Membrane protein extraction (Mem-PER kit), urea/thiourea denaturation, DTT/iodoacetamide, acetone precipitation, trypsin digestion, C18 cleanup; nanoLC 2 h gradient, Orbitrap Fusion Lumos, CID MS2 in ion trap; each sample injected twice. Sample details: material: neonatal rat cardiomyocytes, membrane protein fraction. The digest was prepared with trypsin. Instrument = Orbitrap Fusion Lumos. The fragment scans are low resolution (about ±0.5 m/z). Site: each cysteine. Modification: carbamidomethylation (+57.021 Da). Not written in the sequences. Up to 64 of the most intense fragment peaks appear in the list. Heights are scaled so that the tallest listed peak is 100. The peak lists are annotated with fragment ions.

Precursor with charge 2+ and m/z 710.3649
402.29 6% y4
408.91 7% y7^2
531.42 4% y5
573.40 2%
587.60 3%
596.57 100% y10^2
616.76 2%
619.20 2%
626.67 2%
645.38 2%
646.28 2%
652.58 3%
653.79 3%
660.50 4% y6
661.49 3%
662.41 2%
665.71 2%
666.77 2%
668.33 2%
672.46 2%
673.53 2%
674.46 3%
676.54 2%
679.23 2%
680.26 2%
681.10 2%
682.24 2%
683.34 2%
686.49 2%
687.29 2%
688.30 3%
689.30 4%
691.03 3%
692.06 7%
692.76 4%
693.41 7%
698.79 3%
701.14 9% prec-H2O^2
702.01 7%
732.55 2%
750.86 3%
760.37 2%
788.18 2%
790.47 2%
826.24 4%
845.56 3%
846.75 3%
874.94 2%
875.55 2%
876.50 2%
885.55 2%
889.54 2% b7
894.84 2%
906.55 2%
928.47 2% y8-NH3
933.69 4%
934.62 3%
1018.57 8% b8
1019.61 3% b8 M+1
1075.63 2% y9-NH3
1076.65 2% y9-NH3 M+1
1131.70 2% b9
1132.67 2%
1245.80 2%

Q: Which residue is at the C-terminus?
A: Arginine, i.e. R.

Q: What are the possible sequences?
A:
* IDVFEREEIGGR (0.99)

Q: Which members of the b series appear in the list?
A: b7, b8 and b9.